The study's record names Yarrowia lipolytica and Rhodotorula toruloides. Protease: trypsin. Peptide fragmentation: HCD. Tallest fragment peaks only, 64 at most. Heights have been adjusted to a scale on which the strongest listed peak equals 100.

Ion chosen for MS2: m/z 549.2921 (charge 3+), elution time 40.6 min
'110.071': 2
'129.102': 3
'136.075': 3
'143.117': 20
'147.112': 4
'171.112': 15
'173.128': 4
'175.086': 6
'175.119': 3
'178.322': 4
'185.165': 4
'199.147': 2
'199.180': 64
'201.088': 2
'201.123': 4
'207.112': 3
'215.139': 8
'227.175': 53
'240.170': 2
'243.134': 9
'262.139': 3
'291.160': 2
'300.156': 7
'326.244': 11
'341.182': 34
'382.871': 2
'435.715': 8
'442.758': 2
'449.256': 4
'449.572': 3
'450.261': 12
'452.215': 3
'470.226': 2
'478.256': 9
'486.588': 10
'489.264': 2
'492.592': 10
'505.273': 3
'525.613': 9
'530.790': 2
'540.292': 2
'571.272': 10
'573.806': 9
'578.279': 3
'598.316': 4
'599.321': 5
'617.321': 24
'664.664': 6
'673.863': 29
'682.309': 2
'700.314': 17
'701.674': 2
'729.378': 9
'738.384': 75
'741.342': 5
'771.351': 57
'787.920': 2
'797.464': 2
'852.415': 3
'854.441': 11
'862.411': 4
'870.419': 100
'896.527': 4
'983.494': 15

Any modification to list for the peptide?
Negative.

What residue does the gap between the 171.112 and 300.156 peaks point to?
A residue mass of 129.043, that of glutamate (E), matches the observed gap of 129.044.

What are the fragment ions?
738.384: y12^2; 673.863: y11^2; 617.321: y10^2; 143.117: a2; 171.112: b2; 492.592: y12^3; 573.806: y9^2; 729.378: y12-H2O^2; 525.613: y13^3; 300.156: b3; 505.273: y8^2; 136.075: imm(Y); 175.119: y1; 787.920: y13^2; 291.160: y4^2; 110.071: imm(H)

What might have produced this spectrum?
AVELSHSLVESYRR
How sure: 99%
Alternative assignments: n/a